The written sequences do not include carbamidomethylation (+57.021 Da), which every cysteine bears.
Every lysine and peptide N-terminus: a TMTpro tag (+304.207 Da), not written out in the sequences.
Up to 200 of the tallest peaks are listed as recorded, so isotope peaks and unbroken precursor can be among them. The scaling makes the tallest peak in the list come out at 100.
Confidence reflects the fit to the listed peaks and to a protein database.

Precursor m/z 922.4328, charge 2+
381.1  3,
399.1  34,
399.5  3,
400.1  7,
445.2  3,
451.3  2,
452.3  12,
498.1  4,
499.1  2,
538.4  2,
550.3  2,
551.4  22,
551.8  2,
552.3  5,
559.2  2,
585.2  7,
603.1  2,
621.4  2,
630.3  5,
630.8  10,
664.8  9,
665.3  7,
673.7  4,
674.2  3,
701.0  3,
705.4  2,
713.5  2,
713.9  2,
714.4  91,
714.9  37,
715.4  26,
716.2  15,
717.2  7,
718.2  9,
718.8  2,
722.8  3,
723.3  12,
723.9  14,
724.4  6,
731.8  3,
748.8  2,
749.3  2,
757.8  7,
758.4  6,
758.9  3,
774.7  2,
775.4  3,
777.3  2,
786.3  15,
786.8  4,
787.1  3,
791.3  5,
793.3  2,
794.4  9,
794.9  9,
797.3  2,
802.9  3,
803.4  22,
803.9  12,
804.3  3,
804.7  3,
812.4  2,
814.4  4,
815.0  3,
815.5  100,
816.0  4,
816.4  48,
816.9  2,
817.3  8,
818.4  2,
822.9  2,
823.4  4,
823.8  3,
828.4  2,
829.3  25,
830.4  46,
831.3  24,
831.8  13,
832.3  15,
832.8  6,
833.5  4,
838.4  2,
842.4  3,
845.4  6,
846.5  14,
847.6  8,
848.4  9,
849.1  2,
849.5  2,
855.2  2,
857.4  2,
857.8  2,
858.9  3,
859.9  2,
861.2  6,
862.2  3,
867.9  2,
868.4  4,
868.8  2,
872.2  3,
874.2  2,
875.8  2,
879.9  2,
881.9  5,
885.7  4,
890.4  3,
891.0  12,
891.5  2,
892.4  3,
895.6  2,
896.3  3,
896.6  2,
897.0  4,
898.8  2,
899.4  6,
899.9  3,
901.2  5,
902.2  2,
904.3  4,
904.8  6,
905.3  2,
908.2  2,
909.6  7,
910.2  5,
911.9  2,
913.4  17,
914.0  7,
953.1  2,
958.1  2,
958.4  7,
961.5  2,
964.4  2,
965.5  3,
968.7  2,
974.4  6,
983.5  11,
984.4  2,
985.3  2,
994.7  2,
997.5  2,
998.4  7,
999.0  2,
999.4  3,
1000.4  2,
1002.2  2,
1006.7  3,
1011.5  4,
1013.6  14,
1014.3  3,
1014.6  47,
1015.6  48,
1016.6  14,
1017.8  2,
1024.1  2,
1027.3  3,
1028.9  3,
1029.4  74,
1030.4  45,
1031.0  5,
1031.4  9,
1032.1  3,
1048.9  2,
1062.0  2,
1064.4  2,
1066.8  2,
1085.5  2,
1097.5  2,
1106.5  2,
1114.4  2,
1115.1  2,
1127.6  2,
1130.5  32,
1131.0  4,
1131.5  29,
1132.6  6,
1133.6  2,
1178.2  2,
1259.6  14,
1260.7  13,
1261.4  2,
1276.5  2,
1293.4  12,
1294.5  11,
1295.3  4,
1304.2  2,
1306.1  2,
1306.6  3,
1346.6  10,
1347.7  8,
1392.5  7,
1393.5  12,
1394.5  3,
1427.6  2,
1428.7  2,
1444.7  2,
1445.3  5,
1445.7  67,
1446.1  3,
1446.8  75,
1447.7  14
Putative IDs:
1. FVYTPAM[Oxidation]ESVCGY, probability 0.99
Molecular formula: C77[13C]7H123N15[15N]2O25S2 | Calculated mass: 1842.8493 Da | Bond coverage: 8 of 12 | Source protein: Metalloproteinase inhibitor 1 (TIMP1, Q95KL9) | Organism: Macaca mulatta | Neutral mass: 1842.851 Da | Cleavage: one end was not made by the enzyme | Order not fixed by the main ion series: P5-A6, M7-E8, C11-Y13
Peak identities: 381.1 -> y3-H2O+, 399.1 -> y3+, 452.3 -> b1+, 498.1 -> y4+, 499.1 -> y4+ iso1, 551.4 -> b2+, 585.2 -> y5+, 714.4 -> b3+, 815.5 -> b4+, 861.2 -> y7+, 862.2 -> y7+ iso1, 913.4 -> precursor-H2O++, 983.5 -> b6+, 984.4 -> b6+ iso1, 1029.4 -> y9+, 1030.4 -> y9+ iso1, 1130.5 -> y10+, 1259.6 -> b8+, 1260.7 -> b8+ iso1, 1293.4 -> y11+, 1294.5 -> y11+ iso1, 1346.6 -> b9+, 1347.7 -> b9+ iso1, 1392.5 -> y12+, 1445.7 -> b10+

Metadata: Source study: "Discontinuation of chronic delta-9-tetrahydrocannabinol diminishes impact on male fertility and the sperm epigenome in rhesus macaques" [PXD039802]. Source organism: Macaca mulatta. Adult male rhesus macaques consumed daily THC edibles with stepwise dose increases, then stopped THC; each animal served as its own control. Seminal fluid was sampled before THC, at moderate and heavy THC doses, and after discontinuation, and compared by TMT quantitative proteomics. Recorded for this sample: run type: fraction series; material: seminal fluid; mixed conditions: pre-THC, moderate THC, heavy THC and post-discontinuation samples plus pooled reference. Digestion enzyme: trypsin. Mass spectrometer used: Orbitrap Fusion. MS2 resolution: low (0.5 m/z tolerance).